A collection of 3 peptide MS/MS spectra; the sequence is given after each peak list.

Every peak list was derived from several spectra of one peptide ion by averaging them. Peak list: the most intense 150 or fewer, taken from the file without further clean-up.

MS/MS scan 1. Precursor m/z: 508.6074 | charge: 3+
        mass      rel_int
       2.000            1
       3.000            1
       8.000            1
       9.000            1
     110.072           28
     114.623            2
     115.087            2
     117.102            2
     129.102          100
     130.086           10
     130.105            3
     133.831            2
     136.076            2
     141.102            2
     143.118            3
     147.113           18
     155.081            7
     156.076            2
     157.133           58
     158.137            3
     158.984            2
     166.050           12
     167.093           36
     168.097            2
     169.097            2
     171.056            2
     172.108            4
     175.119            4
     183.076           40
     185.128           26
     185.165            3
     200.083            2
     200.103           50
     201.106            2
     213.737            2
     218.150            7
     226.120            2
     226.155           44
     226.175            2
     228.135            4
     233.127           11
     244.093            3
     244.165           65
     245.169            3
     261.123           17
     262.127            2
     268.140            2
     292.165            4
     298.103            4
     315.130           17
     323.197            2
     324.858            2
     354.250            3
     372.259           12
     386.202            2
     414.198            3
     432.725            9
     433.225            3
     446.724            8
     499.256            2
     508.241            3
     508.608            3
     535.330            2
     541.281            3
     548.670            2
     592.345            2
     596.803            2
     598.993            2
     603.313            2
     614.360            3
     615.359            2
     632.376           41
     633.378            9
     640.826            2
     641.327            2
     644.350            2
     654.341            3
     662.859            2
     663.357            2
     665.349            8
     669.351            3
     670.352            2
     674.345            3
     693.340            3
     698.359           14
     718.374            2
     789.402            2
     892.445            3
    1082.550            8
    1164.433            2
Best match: AQDVQRH[Carbamidomethyl]PYKPK (almost certain)
Interpreted peaks:
147.11	y1+
244.17	y2+
372.26	y3+
632.38	y5+
662.86	y10++
200.10	b2+
315.13	b3+
414.20	b4+
698.36	b6+
892.45	b7+
446.72	b7++
640.83	b10++
129.10	y1-H2O+
130.09	y1-NH3+
226.16	y2-H2O+
354.25	y3-H2O+
654.34	y10-NH3++
718.37	y11-NH3++
183.08	b2-NH3+
298.10	b3-NH3+
172.11	a2+
386.20	a4+
508.61	precursor+++
228.14	int(VQ)
233.13	int(PY-CO)
244.09	int(QD)
261.12	int(PY)
292.17	int(YK)
499.26	int(DVQR)
110.07	immonium H
136.08	immonium Y
130.11	y1-H2O+ isotope
201.11	b2+ isotope
245.17	y2+ isotope
262.13	int(PY) isotope
633.38	y5+ isotope
641.33	b10++ isotope
663.36	y10++ isotope

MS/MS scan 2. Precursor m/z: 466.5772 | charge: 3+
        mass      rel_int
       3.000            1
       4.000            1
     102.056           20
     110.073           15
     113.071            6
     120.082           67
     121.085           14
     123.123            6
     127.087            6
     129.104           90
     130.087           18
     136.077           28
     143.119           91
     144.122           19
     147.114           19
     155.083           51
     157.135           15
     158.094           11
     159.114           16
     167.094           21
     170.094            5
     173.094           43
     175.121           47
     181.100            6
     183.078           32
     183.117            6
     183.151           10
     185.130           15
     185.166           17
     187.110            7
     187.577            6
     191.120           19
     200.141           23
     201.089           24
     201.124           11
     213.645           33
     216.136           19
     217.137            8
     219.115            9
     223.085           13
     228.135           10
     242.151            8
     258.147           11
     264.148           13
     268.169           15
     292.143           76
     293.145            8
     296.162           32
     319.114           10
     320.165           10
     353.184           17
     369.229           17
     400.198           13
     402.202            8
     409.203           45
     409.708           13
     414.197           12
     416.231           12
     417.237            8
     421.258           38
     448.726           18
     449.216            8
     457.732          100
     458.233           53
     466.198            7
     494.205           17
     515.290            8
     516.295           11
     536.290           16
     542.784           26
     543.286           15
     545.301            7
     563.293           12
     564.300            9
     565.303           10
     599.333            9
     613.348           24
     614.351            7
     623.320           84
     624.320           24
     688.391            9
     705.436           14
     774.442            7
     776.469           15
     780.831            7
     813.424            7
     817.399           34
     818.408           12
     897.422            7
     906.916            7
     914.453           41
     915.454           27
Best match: EALGLPH[Carbamidomethyl]SDVFR (almost certain)
Interpreted peaks:
175.12	y1+
421.26	y3+
536.29	y4+
623.32	y5+
817.40	y6+
409.20	y6++
914.45	y7+
457.73	y7++
542.78	y9++
599.33	y10++
201.09	b2+
158.09	y1-NH3+
400.20	y6-H2O++
897.42	y7-NH3+
448.73	y7-H2O++
449.22	y7-NH3++
183.08	b2-H2O+
296.16	b3-H2O+
353.18	b4-H2O+
102.06	a1+
173.09	a2+
157.14	int(AL-CO)
185.13	int(AL)
242.15	int(ALG)
264.15	int(PH[Carbamidomethyl]-CO)
268.17	int(GLP)
292.14	int(PH[Carbamidomethyl])
494.21	int(PH[Carbamidomethyl]SD)
110.07	immonium H
120.08	immonium F
121.09	immonium F isotope
293.15	int(PH[Carbamidomethyl]) isotope
409.71	y6++ isotope
458.23	y7++ isotope
543.29	y9++ isotope
624.32	y5+ isotope
818.41	y6+ isotope
915.45	y7+ isotope

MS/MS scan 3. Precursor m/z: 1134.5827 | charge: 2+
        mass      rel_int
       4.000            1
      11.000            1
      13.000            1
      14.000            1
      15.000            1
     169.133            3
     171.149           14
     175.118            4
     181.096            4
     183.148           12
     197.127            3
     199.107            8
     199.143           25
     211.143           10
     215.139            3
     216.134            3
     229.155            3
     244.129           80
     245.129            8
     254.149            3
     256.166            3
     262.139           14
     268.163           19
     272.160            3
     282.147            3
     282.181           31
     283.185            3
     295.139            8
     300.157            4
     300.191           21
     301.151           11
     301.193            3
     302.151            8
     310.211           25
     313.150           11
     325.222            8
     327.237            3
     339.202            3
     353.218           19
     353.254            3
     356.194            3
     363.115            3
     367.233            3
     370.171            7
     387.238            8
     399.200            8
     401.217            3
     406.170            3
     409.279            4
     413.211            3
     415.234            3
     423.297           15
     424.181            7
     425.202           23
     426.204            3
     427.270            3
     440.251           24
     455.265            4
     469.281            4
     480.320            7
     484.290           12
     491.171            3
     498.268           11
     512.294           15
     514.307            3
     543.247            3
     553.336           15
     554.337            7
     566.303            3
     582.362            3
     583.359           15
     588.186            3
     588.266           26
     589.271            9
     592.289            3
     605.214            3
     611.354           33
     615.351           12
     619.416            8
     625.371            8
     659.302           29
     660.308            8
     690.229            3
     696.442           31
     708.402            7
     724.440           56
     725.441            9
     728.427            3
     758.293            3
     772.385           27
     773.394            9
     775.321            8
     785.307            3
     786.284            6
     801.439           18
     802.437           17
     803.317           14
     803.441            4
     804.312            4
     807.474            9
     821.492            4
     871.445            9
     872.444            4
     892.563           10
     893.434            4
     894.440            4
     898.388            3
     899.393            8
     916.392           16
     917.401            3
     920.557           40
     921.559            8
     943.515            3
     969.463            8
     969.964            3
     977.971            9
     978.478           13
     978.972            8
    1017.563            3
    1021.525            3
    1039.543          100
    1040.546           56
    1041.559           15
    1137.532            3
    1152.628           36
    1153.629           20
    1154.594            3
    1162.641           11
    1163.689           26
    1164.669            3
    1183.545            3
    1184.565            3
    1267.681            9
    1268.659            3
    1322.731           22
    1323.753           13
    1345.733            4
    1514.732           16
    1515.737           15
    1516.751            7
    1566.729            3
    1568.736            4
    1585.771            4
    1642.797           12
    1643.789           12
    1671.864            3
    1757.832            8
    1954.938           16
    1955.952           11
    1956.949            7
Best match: VVTAPTNGAC[Dioxidation]GIIPAVLAYYDK (almost certain)
Interpreted peaks:
262.14	y2+
425.20	y3+
588.27	y4+
659.30	y5+
772.39	y6+
1039.54	y9+
1152.63	y10+
1322.73	y12+
199.14	b2+
300.19	b3+
244.13	y2-H2O+
1021.53	y9-H2O+
282.18	b3-H2O+
353.22	b4-H2O+
171.15	a2+
254.15	int(VTA-H2O)
268.16	int(PAV)
272.16	int(VTA)
295.14	int(PTN-H2O)
313.15	int(PTN)
370.17	int(PTNG)
615.35	int(PAVLAY)
245.13	y2-H2O+ isotope
283.19	b3-H2O+ isotope
301.19	b3+ isotope
426.20	y3+ isotope
589.27	y4+ isotope
660.31	y5+ isotope
773.39	y6+ isotope
1040.55	y9+ isotope
1041.56	y9+ 2nd isotope
1153.63	y10+ isotope
1323.75	y12+ isotope

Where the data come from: Sample organism: Escherichia coli. Fragmentation type: HCD.